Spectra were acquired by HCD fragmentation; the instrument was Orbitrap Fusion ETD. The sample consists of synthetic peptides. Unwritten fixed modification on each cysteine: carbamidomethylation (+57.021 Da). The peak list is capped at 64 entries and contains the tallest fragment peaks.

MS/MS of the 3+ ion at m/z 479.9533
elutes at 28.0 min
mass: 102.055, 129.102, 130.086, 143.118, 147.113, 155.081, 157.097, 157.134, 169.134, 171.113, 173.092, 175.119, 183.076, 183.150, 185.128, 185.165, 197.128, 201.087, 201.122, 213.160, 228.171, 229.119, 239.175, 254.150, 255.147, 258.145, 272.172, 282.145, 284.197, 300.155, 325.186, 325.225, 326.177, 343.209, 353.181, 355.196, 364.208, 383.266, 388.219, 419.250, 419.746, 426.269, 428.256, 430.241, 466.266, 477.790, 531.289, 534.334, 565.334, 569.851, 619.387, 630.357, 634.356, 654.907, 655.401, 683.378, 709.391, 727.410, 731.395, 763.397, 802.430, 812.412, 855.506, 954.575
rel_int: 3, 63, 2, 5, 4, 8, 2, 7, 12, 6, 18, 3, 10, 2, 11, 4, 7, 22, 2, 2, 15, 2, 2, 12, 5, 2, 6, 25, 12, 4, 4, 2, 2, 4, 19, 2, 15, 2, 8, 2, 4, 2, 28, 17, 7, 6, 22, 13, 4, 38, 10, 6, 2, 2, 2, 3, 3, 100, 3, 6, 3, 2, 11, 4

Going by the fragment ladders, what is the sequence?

The precursor, m/z 479.9533 with charge state 3+, has neutral mass 1436.838 Da.

y ions in order from the C-terminus, measured from water plus a proton (19.018):
y1 175.119: +156.101 = R
y2 272.172: +97.053 = P
y3 343.209: +71.037 = A
y4 430.241: +87.032 = S
y5 531.289: +101.048 = T
y6 630.357: +99.068 = V
y7 727.410: +97.053 = P
y8 855.506: +128.096 = K
y9 954.575: +99.069 = V
The gap from the last y ion to the whole peptide (MH+) is 483.27, which corresponds to a gap, left open

b series read N-terminus first; origin at a proton (1.007):
b2 201.087: +200.080 = possibly A + E
b3 300.155: +99.068 = V

Across the two ladders, b 300.155 to the complement of y 954.575: 184.12 = possibly A + L/I

Partial sequence: {200.080}V{184.12}VKPVTSAPR.

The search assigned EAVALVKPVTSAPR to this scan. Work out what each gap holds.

EA weighs 200.080, for the gap of 200.080.
AL weighs 184.121, for the gap of 184.12.
Total: 1436.835 Da calculated, 1436.838 Da from the precursor.

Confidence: 99%
Ions assigned: 175.119 -> y1 | 272.172 -> y2 | 343.209 -> y3 | 430.241 -> y4 | 531.289 -> y5 | 630.357 -> y6 | 727.410 -> y7 | 364.208 -> y7++ | 855.506 -> y8 | 428.256 -> y8++ | 954.575 -> y9 | 477.790 -> y9++ | 534.334 -> y10++ | 569.851 -> y11++ | 619.387 -> y12++ | 654.907 -> y13++ | 201.087 -> b2 | 300.155 -> b3 | 255.147 -> y2-NH3 | 419.250 -> y8-H2O++ | 419.746 -> y8-NH3++ | 183.076 -> b2-H2O | 282.145 -> b3-H2O | 353.181 -> b4-H2O | 466.266 -> b5-H2O | 565.334 -> b6-H2O | 102.055 -> a1 | 173.092 -> a2 | 143.118 -> internal-AV-CO | 157.134 -> internal-AL-CO | 169.134 -> internal-PV-CO | 171.113 -> internal-AV | 185.128 -> internal-AL | 185.165 -> internal-LV-CO | 197.128 -> internal-PV | 201.122 -> internal-VT | 213.160 -> internal-LV | 228.171 -> internal-VK | 284.197 -> internal-VAL | 325.225 -> internal-VKP | 383.266 -> internal-VALV | 426.269 -> internal-KPVT | 655.401 -> y13++ M+1